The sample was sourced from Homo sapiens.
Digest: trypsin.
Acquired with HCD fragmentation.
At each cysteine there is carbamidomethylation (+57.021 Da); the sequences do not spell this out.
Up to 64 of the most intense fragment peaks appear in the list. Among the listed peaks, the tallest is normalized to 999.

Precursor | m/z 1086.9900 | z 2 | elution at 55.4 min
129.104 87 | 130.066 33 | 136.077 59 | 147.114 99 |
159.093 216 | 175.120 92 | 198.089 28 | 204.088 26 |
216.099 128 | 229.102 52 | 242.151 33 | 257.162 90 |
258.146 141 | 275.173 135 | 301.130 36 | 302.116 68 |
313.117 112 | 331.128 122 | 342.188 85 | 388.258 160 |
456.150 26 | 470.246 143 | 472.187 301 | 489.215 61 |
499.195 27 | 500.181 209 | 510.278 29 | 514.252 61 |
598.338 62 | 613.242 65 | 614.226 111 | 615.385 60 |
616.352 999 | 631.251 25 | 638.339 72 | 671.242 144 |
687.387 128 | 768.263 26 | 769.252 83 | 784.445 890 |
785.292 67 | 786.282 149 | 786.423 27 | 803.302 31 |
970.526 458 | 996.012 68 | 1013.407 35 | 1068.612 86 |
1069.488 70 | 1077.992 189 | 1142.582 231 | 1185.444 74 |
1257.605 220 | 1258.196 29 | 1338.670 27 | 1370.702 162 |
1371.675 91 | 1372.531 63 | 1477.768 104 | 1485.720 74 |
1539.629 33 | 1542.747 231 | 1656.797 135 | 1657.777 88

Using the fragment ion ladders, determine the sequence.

Precursor: m/z 1086.9900; charge: 2+; neutral mass: 2171.965 Da.

y series read C-terminus first; origin at water plus a proton (19.018):
y1 147.114: +128.096 = K
y2 275.173: +128.059 = Q
y3 388.258: +113.085 = L/I
y5 616.352: +228.094 = a gap that fits D + L/I, or E + V, or M + P, or N + N (order open)
y6 687.387: +71.035 = A
y7 784.445: +97.058 = P
y8 970.526: +186.081 = W
y10 1142.582: +172.056 = a gap that fits D + G (order open)
y11 1257.605: +115.023 = D
y12 1370.702: +113.097 = L/I
y13 1485.720: +115.018 = D
y14 1542.747: +57.027 = G
y15 1656.797: +114.050 = N
MH+ exceeds the last y ion by 516.18, corresponding to a gap (residues unknown)

Beginning at a proton (1.007), read the b ions from the N-terminus:
b2 216.099: +215.092 = a gap that fits N + T, or Q + S (order open)
b3 331.128: +115.029 = D
b5 631.251: +300.123 = a gap that fits H + Y, or N + W (order open)
b7 803.302: +172.051 = a gap that fits D + G (order open)

The complement of y 1656.797 lies 186.06 from b 331.128: W

So far the sequence reads [gap 215.092]DWNGDLD[gap 172.056]WPA[gap 228.094]LQK, with masses in place of the unread parts. Any L could be I.

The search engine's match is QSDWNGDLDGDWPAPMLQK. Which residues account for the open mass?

- QS: calculated 215.091, observed 215.092
- GD: calculated 172.048, observed 172.056
- PM: calculated 228.093, observed 228.094
Its calculated mass is 2171.958 Da, and the precursor gives 2171.965.

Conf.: firm
Annotation:
mz,ion
129.104,y1-H2O
147.114,y1
159.093,W immonium
198.089,b2-H2O
216.099,b2
229.102,int(PM)
242.151,int(LQ)
257.162,y2-H2O
258.146,y2-NH3
275.173,y2
301.130,int(WN)
302.116,int(DW)
313.117,b3-H2O
331.128,b3
342.188,int(PML)
388.258,y3
470.246,int(PMLQ)
499.195,b4-H2O
500.181,b4-NH3
510.278,int(PAPML)
613.242,b5-H2O
614.226,b5-NH3
616.352,y5
631.251,b5
638.339,int(PAPMLQ)
671.242,b6-NH3
687.387,y6
784.445,y7
785.292,b7-H2O
786.282,b7-NH3
803.302,b7
970.526,y8
1013.407,b9-H2O
1077.992,precursor-H2O^2
1142.582,y10
1185.444,b11-H2O
1257.605,y11
1370.702,y12
1372.531,b12-NH3
1485.720,y13
1539.629,b14-H2O
1542.747,y14
1656.797,y15